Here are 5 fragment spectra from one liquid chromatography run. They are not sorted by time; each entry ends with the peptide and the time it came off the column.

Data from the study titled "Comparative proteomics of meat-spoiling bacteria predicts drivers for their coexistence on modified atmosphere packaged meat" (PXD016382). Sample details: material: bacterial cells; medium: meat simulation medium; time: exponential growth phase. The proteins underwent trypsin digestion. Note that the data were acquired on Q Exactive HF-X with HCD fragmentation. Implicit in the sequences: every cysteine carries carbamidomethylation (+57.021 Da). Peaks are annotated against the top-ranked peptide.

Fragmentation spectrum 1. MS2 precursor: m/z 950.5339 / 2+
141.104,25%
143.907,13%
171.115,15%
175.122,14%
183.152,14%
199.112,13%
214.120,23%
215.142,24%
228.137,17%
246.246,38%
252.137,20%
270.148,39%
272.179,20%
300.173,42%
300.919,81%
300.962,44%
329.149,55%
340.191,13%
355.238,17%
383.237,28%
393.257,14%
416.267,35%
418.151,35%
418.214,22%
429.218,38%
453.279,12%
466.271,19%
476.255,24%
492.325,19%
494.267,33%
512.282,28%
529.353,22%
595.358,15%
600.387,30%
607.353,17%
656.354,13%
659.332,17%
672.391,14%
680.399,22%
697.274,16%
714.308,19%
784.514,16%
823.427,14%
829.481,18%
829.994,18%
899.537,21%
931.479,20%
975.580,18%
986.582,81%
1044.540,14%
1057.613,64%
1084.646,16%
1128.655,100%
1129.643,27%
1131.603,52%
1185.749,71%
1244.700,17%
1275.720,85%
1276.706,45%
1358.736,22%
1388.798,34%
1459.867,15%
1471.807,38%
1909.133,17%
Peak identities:
mz,ion
1128.655,y12
1275.720,y13
986.582,y10
1057.613,y11
270.148,int PTA
416.267,y4
1388.798,y14
494.267,b5-18
600.387,y6
383.237,int LPTA
512.282,b5
215.142,a2
529.353,y5
899.537,y9
252.137,int PTA-18
829.481,y17^2
355.238,int LAIG
607.353,b6-18
784.514,y8
1459.867,y15
175.122,y1
340.191,b3
Best candidate: ELPTALFAASDALAIGALR - strong, 90%
RT (min): 68.0

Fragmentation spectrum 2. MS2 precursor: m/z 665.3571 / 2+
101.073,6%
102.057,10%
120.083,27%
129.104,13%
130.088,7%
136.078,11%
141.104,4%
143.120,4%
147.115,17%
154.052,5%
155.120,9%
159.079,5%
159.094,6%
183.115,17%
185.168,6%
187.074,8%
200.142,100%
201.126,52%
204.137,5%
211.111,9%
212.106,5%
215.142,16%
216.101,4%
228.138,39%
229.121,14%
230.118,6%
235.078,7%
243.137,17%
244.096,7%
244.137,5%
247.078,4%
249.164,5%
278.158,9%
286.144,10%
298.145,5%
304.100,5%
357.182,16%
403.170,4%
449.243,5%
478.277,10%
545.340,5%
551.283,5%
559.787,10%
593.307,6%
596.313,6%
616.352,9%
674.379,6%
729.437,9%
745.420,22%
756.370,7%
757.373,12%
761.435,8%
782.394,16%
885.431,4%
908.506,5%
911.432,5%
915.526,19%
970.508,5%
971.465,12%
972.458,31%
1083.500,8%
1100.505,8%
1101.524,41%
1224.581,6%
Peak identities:
mz,ion
201.126,a2
745.420,y7
915.526,y9
147.115,y1
357.182,int IGEG
229.121,b2
129.104,y1-18
102.057,Imm-E
286.144,b3
211.111,b2-18
130.088,y1-17
244.096,int GEG
674.379,y6
545.340,y5
Best candidate: DIGEGIAEGEIVK - very strong, 99%
RT (min): 46.9

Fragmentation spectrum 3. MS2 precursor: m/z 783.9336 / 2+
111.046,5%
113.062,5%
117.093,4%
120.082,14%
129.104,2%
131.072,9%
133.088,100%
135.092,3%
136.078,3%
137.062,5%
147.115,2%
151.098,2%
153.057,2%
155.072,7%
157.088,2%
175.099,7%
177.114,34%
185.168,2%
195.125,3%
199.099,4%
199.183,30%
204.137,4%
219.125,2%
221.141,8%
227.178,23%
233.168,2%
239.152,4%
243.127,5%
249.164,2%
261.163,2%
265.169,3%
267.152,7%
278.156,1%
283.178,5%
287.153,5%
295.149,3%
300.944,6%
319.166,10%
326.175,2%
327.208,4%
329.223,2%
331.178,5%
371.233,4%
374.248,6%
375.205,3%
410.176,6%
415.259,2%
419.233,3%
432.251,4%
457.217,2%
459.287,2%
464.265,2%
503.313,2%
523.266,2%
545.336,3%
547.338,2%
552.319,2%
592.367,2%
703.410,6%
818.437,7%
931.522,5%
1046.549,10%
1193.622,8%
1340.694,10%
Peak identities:
mz,ion
199.183,a2
227.178,b2
120.082,Imm-F
319.166,y3
1046.549,y10
1340.694,y12
1193.622,y11
818.437,y8
410.176,int FFD
374.248,b3
703.410,y7
931.522,y9
432.251,y4
204.137,y2
545.336,y5
129.104,y1-18
523.266,int IFFD
147.115,y1
503.313,b4-18
Best candidate: IIFFDIDGTLLN(deam)GK - very strong, 99%
RT (min): 64.7

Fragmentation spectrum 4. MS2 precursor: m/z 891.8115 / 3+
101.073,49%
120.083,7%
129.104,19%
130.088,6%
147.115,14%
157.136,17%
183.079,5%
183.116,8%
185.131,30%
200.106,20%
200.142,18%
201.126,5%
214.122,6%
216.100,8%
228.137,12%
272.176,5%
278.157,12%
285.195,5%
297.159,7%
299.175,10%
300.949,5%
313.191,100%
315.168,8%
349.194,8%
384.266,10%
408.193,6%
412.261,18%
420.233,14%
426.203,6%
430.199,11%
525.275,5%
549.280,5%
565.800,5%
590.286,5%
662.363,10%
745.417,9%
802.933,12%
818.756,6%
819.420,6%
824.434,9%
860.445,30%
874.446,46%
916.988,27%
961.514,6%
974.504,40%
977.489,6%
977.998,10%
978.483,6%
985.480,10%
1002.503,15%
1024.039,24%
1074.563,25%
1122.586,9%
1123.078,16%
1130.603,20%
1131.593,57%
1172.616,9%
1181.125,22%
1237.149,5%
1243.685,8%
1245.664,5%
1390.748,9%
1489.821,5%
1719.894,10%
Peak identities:
mz,ion
313.191,b3
1131.593,y20^2
101.073,Imm-Q
874.446,y8
974.504,y17^2
185.131,b2
860.445,y15^2
916.988,y16^2
1074.563,y19^2
1024.039,y18^2
1181.125,y21^2
200.106,int AQ
1130.603,y10
129.104,y1-18
412.261,b4
200.142,int QV-28
157.136,a2
1123.078,y20-17^2
1002.503,y9
420.233,y4
147.115,y1
278.157,y2
228.137,int QV
802.933,y14^2
430.199,int NTVD
384.266,a4
662.363,y6
1719.894,y15
985.480,y9-17
299.175,int AQV
745.417,y13^2
1172.616,y21-17^2
1390.748,y12
1122.586,y20-18^2
349.194,y3
216.100,int NT
1243.685,y11
315.168,int VNT
183.116,int TV-18
120.083,Imm-F
297.159,int VNT-18
130.088,y1-17
214.122,int VN
1489.821,y13
565.800,y10^2
201.126,int TV
285.195,a3
549.280,y5
Best candidate: IAQVNTVDIN(deam)DVFIKQPDLEAAMK - very strong, 99%
RT (min): 55.7

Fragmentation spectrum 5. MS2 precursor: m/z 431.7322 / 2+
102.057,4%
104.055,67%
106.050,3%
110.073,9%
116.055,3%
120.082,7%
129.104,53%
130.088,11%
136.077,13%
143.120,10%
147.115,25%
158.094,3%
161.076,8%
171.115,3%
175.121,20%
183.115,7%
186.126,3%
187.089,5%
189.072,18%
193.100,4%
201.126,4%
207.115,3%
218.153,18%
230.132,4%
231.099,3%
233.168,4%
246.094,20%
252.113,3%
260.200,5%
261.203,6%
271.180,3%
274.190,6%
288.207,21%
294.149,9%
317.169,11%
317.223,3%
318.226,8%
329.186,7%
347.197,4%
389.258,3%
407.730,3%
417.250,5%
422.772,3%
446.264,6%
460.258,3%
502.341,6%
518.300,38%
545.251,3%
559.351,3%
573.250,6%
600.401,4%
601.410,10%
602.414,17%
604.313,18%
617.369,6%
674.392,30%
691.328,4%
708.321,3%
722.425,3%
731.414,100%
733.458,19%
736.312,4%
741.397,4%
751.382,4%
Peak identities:
mz,ion
731.414,y7
104.055,Imm-M
518.300,y4
674.392,y6
288.207,y2
246.094,b3
175.121,y1
189.072,b2
161.076,a2
329.186,y6-17^2
183.115,int VT-18
617.369,y5
417.250,y3
201.126,int VT
102.057,Imm-E
271.180,y2-17
231.099,int TE
158.094,y1-17
Best candidate: MGGVTEIR - very strong, 99%
RT (min): 34.0